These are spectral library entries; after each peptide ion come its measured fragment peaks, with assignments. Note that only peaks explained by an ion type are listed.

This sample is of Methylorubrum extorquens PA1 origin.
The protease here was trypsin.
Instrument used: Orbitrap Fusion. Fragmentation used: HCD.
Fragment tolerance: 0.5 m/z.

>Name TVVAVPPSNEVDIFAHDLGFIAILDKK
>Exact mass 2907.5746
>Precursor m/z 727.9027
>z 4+
Mass,intensity,ion
147.13,3,y1
173.07,11,a2
201.10,11,b2
275.17,6,y2
300.10,6,b3
353.25,7,b4-H2O
371.19,11,b4
503.20,3,y4
687.48,3,y6
807.80,10,y22-H2O^3
814.07,100,y22^3
851.16,3,y15^2
1004.69,3,y9
1171.88,8,y21^2
//
Confidence: 99%

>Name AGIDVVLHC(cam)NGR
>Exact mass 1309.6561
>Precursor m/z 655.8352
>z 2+
Mass,intensity,ion
129.27,26,b2
215.17,23,y2-NH3
242.33,19,b3
357.04,30,b4
428.40,53,y7^2
456.25,50,b5
506.19,31,y4
555.24,22,b6
643.48,60,y5
646.95,26,precursor-H2O^2
756.45,100,y6
757.51,18,y6 iso1
855.53,33,y7
856.49,22,y7 iso1
//
Confidence: 99%

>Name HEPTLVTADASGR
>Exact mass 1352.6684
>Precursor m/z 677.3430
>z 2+
Mass,intensity,ion
174.98,4,y1
239.13,20,a2
249.00,32,b2-H2O
267.11,83,b2
390.11,9,y4
505.44,4,y5
509.42,9,b10-H2O^2
649.42,15,a6
776.40,10,y8
777.40,5,y8 iso1
1070.56,5,y11-NH3
1087.68,100,y11
1088.60,37,y11 iso1
//
Confidence: 99%

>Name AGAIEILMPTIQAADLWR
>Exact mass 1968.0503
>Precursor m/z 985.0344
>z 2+
Mass,intensity,ion
129.10,13,b2
200.08,21,b3
285.11,17,a4
313.13,35,b4
361.15,9,y2
414.24,11,a5
424.13,37,b5-H2O
442.20,37,b5
443.33,14,b5 iso1
474.24,17,y3
555.30,52,b6
640.38,10,a7
668.40,22,b7
731.43,9,y6
799.45,11,b8
1170.68,100,y10
1301.65,25,y11
//
Confidence: 99%

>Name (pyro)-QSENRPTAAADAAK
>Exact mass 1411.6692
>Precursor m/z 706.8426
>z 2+
Mass,intensity,ion
129.18,36,y1-H2O
147.15,44,y1
200.21,10,y2-H2O
218.15,33,y2
289.22,59,y3
404.21,8,y4
469.83,21,b9^2
475.25,7,y5
505.41,11,b10^2
543.50,32,y11^2
546.34,6,y6
562.93,12,b11^2
598.34,24,b5
607.80,4,y12^2
617.34,4,y7
678.38,4,b6-NH3
698.20,28,precursor-H2O^2
796.48,7,b7
797.49,18,y9-H2O
815.47,20,y9
816.54,4,y9 iso1
867.47,15,b8
868.53,6,b8 iso1
938.51,19,b9
939.54,9,b9 iso1
981.48,4,a10
1009.59,16,b10
1010.53,8,b10 iso1
1124.56,100,b11
1125.55,40,b11 iso1
1195.55,37,b12
1196.52,18,b12 iso1
1238.60,14,a13
1266.60,57,b13
1267.61,25,b13 iso1
1284.62,10,y13-NH3
1285.59,5,y13-NH3 iso1
//
Confidence: 99%

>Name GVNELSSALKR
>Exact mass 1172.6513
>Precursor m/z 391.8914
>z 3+
Mass,intensity,ion
129.12,100,a2
175.14,25,y1
331.28,13,y6^2
487.33,14,y4
509.36,9,y9^2
574.52,30,y5
575.48,12,y5 iso1
661.44,47,y6
662.41,14,y6 iso1
774.57,16,y7
//
Confidence: 99%